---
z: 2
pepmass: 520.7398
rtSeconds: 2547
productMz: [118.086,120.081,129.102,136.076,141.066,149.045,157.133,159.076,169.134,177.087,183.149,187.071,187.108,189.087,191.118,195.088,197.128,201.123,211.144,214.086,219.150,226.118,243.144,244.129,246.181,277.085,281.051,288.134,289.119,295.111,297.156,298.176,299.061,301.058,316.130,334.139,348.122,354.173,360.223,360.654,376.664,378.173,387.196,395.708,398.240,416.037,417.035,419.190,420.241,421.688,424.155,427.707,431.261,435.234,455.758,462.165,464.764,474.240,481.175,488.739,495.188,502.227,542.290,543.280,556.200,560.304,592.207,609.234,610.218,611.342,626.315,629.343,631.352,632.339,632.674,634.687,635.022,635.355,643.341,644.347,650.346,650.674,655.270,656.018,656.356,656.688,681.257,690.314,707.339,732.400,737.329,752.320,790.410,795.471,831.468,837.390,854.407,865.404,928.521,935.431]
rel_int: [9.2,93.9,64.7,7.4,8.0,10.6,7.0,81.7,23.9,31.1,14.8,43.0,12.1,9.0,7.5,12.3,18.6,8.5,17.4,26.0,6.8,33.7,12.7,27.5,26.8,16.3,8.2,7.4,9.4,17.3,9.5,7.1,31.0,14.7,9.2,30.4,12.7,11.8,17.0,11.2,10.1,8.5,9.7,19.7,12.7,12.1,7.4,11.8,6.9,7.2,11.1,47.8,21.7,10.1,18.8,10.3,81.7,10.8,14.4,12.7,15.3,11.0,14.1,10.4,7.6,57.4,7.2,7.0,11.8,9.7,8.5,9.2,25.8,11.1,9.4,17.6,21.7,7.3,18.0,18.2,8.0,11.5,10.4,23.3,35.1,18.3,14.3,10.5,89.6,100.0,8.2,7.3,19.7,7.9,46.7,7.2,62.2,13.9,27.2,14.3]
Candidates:
  DAFM(ox)EANKV | 99%
PTMs: oxidation on M4 | Chemical formula: C44H69N11O16S | Calculated monoisotopic mass: 1039.4644 Da | Bonds covered: 7 of 8 | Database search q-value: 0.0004 | Taxon: Homo sapiens | Precursor neutral mass: 1039.465 Da | Order not shown by the fragments: D1-A2
Assigned peaks:
118.086: y1 +V
246.181: y2 +K
360.223: y3 +N
431.261: y4 +A
560.304: y5 +E
707.339: y6 +M(ox)
354.173: y6++
854.407: y7 +F
427.707: y7++
187.071: b2 +DA
334.139: b3 +F
481.175: b4 +M(ox)
610.218: b5 +E
681.257: b6 +A
542.290: y5-H2O
543.280: y5-NH3
643.341: y6-CH4SO
690.314: y6-NH3
790.410: y7-CH4SO
395.708: y7-CH4SO++
419.190: y7-NH3++
316.130: b3-H2O
592.207: b5-H2O
159.076: a2
488.739: parent-CH4SO++
348.122: M(ox)EA internal
424.155: FM(ox)E internal
462.165: M(ox)EAN internal
495.188: AFM(ox)E internal
120.081: F immonium

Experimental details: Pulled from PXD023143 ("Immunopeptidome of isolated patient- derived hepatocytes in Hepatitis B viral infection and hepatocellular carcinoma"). The sample derives from Homo sapiens. Sample conditions: extract: HLA-I bound peptides (immunoprecipitation). Note that the peptides were measured with no protease digestion. Data were collected with HCD fragmentation on Orbitrap Fusion Lumos.